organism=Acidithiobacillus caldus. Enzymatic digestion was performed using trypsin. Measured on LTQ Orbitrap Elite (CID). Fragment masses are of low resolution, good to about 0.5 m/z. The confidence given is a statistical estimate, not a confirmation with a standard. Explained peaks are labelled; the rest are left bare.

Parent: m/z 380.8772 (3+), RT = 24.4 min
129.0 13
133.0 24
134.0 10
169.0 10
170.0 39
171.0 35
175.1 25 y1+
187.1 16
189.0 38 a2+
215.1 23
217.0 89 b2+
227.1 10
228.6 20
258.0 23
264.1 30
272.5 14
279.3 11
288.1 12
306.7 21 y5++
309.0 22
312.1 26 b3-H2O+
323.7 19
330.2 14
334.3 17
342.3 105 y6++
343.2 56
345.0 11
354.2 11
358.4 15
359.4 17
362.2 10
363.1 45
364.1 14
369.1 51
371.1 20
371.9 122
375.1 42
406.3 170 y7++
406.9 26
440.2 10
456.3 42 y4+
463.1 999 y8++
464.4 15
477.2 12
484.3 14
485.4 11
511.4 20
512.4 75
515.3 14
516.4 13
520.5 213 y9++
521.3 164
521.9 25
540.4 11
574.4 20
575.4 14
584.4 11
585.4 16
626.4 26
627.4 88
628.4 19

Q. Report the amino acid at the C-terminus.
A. Arginine [R].

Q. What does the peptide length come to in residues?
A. 10 residues in total.

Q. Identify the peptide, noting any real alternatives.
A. TDLQARPSPR
ID confidence: almost certain

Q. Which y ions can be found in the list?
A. y1, y4, y5, y6, y7, y8 and y9.

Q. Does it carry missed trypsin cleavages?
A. The peptide contains none.

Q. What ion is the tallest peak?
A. The ion y8++ gives the peak at m/z 463.1; it corresponds to the last 8 residues (LQARPSPR), charge 2+.

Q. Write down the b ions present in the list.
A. b2.